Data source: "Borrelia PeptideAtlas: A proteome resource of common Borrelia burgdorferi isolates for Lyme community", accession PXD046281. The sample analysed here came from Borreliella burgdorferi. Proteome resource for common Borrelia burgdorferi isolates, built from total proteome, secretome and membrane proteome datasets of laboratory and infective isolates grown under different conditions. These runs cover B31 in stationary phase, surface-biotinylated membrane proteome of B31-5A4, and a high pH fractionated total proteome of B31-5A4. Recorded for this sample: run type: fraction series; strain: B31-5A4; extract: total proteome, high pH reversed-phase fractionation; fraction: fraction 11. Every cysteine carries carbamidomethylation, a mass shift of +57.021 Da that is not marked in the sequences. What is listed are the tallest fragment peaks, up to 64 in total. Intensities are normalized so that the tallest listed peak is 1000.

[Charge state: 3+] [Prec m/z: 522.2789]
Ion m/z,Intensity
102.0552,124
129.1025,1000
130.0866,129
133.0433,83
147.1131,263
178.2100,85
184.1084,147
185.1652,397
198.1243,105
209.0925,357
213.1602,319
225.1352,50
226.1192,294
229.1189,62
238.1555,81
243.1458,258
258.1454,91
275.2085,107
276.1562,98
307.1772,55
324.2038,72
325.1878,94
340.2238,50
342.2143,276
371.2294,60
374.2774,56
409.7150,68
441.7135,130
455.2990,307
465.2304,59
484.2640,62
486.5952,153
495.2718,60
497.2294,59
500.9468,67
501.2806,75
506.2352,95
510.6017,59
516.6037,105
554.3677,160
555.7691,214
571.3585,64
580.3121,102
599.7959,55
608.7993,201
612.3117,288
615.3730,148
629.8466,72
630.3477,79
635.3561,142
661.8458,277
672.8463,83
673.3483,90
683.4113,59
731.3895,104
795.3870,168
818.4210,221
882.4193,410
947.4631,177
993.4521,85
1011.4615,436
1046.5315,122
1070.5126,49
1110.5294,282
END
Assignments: 147.1131 [y1 +K] | 275.2085 [y2 +K] | 374.2774 [y3 +V] | 635.3561 [y5 +NM(ox)] | 795.3870 [y6 +C] | 882.4193 [y7 +S] | 441.7135 [y7++] | 1011.4615 [y8 +E] | 506.2352 [y8++] | 1110.5294 [y9 +V] | 555.7691 [y9++] | 612.3117 [y10++ +I] | 661.8458 [y11++ +V] | 484.2640 [y12+++ +K] | 243.1458 [b2 +NK] | 342.2143 [b3 +V] | 455.2990 [b4 +I] | 554.3677 [b5 +V] | 683.4113 [b6 +E] | 129.1025 [y1-H2O] | 130.0866 [y1-NH3] | 571.3585 [y5-CH4SO] | 731.3895 [y6-CH4SO] | 818.4210 [y7-CH4SO] | 409.7150 [y7-CH4SO++] | 947.4631 [y8-CH4SO] | 993.4521 [y8-H2O] | 497.2294 [y8-H2O++] | 1046.5315 [y9-CH4SO] | 580.3121 [y10-CH4SO++] | 629.8466 [y11-CH4SO++] | 225.1352 [b2-H2O] | 226.1192 [b2-NH3] | 324.2038 [b3-H2O] | 325.1878 [b3-NH3] | 500.9468 [precursor-CH4SO+++] | 516.6037 [precursor-NH3+++] | 185.1652 [int VI-CO] | 213.1602 [int VI] | 229.1189 [int VE] | 102.0552 [imm. E] | 133.0433 [imm. C(cam)] | 501.2806 [precursor-CH4SO+++ iso1] | 630.3477 [y11-CH4SO++ iso1]
Candidates, best first:
* NKVIVESCNM(ox)VKK [0.99]
Molecular formula: C65H117N19O21S2 | Error: +2.3 ppm | Neutral mass: 1563.815 Da | Order taken from the database: N9-M10